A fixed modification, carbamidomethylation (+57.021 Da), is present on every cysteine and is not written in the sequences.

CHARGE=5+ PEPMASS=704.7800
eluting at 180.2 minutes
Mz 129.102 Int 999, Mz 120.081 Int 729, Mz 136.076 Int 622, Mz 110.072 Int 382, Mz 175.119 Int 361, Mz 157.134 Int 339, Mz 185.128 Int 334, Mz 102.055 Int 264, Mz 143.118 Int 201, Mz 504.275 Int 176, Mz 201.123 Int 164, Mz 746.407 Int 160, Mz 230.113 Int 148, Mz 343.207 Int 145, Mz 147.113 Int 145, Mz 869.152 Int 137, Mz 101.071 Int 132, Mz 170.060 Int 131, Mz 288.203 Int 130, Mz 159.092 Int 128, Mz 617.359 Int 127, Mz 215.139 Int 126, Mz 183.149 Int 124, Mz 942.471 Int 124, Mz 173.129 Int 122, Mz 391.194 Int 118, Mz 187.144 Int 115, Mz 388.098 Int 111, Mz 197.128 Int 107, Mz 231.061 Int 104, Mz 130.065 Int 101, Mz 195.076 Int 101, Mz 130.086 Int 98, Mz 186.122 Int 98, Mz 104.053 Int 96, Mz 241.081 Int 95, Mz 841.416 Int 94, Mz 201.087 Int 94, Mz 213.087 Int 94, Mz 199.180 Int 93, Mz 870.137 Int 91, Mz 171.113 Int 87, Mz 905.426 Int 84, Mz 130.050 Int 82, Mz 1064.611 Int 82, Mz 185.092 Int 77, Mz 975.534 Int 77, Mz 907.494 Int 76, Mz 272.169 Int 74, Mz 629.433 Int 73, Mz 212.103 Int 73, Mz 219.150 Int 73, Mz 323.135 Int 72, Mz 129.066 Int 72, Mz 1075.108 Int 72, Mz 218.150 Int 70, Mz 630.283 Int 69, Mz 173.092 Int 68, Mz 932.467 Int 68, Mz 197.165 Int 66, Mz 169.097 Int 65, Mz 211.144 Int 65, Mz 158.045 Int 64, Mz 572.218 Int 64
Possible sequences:
1. LAETQEEISAEVAAKAERVHELN[+0.9840]EEIGKLLAK, probability 0.40
2. LAETQEEISAEVAAKAERVHELNEEIGKLLAK picked at isotope +1, probability 0.20
3. none of these, probability 0.40
Ions assigned, assuming the first: 147.113 y1 +K, 218.150 y2 +A, 629.433 y6, 975.534 y17++, 1075.108 y19++ +AK, 185.128 b2 +LA, 129.102 y1-H2O, 130.086 y1-NH3, 201.123 y2-NH3, 157.134 a2, 101.071 immonium Q, 102.055 immonium E, 110.072 immonium H

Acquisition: Sample: Homo sapiens. Sample details: material: peripheral blood mononuclear cells; treatment: inflammatory stimulation plus dexamethasone; extract: nuclear proteins; method: Q Exactive LC-MS/MS. Peptides were produced with trypsin as the protease. Which fragmentation method? HCD.